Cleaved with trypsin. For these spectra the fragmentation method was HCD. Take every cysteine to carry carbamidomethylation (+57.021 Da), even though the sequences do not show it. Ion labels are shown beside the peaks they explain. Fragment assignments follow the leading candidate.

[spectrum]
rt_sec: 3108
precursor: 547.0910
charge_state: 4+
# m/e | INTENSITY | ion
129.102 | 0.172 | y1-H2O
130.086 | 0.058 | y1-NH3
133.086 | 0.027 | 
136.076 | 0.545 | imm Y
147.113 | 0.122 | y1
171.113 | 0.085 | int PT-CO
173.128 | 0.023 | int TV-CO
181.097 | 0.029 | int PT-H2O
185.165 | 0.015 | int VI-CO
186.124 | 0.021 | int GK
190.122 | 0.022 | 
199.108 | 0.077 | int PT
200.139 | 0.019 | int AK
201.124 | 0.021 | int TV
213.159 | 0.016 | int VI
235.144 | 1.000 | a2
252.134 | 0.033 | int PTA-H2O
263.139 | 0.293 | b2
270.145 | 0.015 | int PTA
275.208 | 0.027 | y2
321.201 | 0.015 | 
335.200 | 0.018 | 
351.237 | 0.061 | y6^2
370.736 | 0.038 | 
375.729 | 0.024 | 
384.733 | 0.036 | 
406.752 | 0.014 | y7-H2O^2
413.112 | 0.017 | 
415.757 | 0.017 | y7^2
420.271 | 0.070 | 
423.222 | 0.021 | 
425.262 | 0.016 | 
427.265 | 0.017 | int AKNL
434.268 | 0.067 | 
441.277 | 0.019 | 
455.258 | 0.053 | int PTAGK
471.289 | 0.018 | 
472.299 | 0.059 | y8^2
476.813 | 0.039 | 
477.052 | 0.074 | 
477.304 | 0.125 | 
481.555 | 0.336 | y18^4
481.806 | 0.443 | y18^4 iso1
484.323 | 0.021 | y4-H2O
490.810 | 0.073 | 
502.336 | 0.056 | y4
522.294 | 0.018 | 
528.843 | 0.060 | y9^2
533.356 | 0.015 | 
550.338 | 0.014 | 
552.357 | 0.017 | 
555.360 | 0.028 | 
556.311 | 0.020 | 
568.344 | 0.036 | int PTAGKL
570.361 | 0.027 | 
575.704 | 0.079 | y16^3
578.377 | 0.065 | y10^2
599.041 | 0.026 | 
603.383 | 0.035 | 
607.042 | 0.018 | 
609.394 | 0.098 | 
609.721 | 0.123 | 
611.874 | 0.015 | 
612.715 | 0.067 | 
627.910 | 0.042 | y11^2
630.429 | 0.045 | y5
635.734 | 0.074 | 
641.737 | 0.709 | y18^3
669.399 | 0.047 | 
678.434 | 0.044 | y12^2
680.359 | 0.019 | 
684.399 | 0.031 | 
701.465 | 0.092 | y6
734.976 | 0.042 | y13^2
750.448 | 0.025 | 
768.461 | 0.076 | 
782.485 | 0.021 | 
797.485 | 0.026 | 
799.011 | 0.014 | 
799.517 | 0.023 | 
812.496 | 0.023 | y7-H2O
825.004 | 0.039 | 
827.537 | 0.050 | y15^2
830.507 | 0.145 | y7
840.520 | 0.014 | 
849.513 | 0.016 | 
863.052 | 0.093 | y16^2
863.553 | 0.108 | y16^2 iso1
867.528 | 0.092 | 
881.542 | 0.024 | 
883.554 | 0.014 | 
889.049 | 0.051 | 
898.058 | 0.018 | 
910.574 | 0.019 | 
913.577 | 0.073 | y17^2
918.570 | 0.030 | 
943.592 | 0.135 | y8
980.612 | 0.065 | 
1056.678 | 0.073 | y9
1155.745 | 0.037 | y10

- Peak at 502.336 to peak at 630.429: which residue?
  The residue matching the gap of 128.093 is lysine (K), residue mass 128.095.

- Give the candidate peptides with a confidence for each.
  {"YVPTAGKLTVVILEAKNLKK": 0.99}